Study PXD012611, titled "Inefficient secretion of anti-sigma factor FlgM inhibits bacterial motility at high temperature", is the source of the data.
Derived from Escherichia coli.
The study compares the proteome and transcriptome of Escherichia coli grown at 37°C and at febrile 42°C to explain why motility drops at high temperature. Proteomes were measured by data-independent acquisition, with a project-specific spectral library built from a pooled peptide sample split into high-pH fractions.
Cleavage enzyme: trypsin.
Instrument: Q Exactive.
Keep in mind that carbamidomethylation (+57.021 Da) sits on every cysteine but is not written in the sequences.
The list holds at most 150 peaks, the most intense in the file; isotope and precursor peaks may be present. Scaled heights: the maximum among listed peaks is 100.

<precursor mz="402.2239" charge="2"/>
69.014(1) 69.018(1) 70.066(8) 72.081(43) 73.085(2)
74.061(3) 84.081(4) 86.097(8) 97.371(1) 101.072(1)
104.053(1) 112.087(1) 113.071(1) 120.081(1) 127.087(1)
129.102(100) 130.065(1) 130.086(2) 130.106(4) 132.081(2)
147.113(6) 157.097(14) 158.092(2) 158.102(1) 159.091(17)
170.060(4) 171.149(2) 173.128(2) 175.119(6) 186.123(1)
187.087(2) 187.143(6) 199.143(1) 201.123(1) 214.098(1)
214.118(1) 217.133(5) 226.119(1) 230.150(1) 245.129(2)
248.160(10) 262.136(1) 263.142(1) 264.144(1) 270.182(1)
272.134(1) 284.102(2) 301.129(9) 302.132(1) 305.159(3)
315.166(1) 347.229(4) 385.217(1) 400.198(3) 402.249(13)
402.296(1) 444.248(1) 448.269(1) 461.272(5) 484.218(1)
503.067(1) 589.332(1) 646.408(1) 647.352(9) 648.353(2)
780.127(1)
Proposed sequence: GVWNVTK
Confidence: 99%
Mods: none; Elemental formula: C37H58N10O10; Theoretical neutral mass: 802.4337 Da; Precursor error: -0.6 ppm; Matched intensity: 75%; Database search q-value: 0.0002; Source protein: Oxidoreductase UcpA (ucpA, Q8XBJ4); Organism: Escherichia coli
Labelled peaks: 72.081: imm(V), 73.085: imm(V) M+1, 74.061: imm(T), 84.081: imm(K-NH3), 129.102: a2, 130.086: y1-NH3, 130.106: a2 M+1, 147.113: y1, 157.097: b2, 158.102: b2 M+1, 159.091: imm(W), 173.128: int. VT-CO, 186.123: int. NV-CO, 201.123: int. VT, 214.118: int. NV, 230.150: y2-H2O, 248.160: y2, 301.129: int. WN, 302.132: int. WN M+1, 315.166: int. NVT, 347.229: y3, 400.198: int. VWN, 444.248: y4-NH3, 461.272: y4, 647.352: y5, 648.353: y5 M+1